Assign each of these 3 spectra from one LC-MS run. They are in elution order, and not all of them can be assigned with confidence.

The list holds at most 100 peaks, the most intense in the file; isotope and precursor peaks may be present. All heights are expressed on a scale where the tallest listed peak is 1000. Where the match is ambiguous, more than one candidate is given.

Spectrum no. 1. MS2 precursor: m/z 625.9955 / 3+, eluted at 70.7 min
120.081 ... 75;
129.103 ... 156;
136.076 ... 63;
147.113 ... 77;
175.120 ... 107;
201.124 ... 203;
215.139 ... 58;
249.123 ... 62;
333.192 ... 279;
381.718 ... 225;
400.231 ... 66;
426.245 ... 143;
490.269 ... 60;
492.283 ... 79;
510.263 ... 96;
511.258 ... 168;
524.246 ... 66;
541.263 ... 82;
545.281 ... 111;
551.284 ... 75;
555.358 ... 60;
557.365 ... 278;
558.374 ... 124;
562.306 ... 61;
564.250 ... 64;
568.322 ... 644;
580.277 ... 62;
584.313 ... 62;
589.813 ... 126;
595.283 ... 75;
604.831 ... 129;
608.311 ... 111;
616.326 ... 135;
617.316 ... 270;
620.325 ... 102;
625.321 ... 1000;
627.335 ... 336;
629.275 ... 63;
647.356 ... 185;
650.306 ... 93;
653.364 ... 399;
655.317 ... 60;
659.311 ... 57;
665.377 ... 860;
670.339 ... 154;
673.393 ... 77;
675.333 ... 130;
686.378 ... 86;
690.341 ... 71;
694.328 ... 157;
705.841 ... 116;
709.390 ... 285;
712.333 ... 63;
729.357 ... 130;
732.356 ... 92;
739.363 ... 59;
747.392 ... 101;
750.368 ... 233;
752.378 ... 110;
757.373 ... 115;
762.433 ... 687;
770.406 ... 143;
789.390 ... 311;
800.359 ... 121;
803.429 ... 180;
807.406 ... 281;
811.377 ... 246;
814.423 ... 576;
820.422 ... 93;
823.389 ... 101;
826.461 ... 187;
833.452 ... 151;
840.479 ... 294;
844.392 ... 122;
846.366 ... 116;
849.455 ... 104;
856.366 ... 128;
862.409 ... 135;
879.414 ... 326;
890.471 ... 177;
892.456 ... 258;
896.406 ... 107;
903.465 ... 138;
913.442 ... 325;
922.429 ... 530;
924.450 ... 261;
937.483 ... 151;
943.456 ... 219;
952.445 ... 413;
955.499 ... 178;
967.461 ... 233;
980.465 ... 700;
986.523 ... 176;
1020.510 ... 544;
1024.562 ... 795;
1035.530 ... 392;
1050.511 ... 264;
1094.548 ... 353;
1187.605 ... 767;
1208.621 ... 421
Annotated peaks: y1+ +R at 175.120, y3+ +PQ at 400.231, y5+ +PA at 568.322, y6+ +P at 665.377, y6++ at 333.192, y7+ +P at 762.433, y7++ at 381.718, y8+ +S at 849.455, b8+ at 913.442
Interpretation: VAWKPESDLSPPPAPQR selected as M+1
Conf.: 0.90
Chemical formula: C85H131N23O25; From protein: Eukaryotic translation initiation factor 2A (BN1205_044975, V4ZLR9)

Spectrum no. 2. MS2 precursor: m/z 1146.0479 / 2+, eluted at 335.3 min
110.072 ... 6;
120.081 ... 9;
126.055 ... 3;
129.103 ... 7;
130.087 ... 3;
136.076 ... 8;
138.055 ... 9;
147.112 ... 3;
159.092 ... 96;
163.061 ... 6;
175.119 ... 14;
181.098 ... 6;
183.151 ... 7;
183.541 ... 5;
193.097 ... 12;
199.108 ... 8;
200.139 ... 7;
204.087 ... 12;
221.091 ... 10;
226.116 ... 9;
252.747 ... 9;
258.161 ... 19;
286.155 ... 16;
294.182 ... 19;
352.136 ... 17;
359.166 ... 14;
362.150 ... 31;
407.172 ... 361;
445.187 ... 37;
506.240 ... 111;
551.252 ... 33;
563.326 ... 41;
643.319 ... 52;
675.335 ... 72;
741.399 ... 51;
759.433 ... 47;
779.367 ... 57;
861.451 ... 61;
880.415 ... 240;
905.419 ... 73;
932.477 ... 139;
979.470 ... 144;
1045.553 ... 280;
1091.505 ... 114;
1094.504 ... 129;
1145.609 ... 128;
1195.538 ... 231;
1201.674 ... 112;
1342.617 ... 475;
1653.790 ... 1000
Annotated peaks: y1+ +K at 147.112, y5+ at 563.326, y8+ +SDD at 880.415, y9+ +V at 979.470, y10+ +D at 1094.504, y11+ +T at 1195.538, y12+ +F at 1342.617, y15+ +PTI at 1653.790, b2+ +GY at 221.091, b3+ +W at 407.172, b4+ +V at 506.240, y1-H2O+ at 129.103, y1-NH3+ at 130.087, y2-H2O+ at 200.139, a2+ at 193.097, internal PT-H2O at 181.098, internal PT at 199.108, internal WV-CO at 258.161, internal WV at 286.155, internal PTIFTD at 675.335, F immonium at 120.081, Y immonium at 136.076, W immonium at 159.092
Interpretation: GYWVMPTIFTDVSDDMTIAK selected as M+1
Conf.: 0.99
Chemical formula: C104H156N22O32S2

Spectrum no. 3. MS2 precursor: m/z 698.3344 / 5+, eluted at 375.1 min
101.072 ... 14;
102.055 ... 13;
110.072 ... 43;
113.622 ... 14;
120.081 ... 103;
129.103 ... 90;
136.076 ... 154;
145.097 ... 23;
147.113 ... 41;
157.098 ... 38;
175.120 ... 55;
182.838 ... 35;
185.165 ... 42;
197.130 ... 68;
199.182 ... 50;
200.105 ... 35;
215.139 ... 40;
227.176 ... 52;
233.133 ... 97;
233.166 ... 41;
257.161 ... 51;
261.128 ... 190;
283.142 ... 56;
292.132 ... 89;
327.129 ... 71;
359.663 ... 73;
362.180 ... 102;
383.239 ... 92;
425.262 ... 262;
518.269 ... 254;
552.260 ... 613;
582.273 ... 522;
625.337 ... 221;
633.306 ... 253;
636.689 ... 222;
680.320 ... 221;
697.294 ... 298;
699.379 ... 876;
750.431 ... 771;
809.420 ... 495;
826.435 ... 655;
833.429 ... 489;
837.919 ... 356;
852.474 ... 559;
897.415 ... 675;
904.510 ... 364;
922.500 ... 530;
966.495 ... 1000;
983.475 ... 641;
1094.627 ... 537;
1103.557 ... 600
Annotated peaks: y1+ +R at 175.120, y3+ +LH at 425.262, y6+ +PLD at 750.431, y8+ +DT at 966.495, y9+ +H at 1103.557, b2+ +M(+15.99)L at 261.128, b3+ +T at 362.180, b12++ at 680.320, b2-CH4SO+ at 197.130, a2+ at 233.133, Q immonium at 101.072, E immonium at 102.055, H immonium at 110.072, F immonium at 120.081, Y immonium at 136.076
Interpretation: M(+15.99)LTPMEVAHSFVYQYYYMLHDTPLDLHR selected as M+1
Conf.: 0.75
Not ruled out: M(+15.99)LTPMEVAHSFVYQ(+0.98)YYYMLHDTPLDLHR (confidence 0.10)
Deamidation and a 13C precursor both add about 1 Da.
From protein: Nuclear transport factor 2 (Ntf2) domain-containing protein (BN1205_103690, B9PP21)

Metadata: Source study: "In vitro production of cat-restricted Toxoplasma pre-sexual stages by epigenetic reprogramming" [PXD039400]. Species in the dataset: Homo sapiens and Toxoplasma gondii RH. Experimental condition: strain: RH AP2XII-1 mAID / AP2XI-2 mAID; material: infected human foreskin fibroblast cells; genotype: AP2XII-1 and AP2XI-2 conditional double knockdown (auxin-inducible degron); treatment: indole-3-acetic acid (AP2 depletion); time: 48 h; medium: DMEM with 10% fetal bovine serum. Cleavage enzyme: trypsin. The mass spectrometer used for acquisition was Q Exactive HF.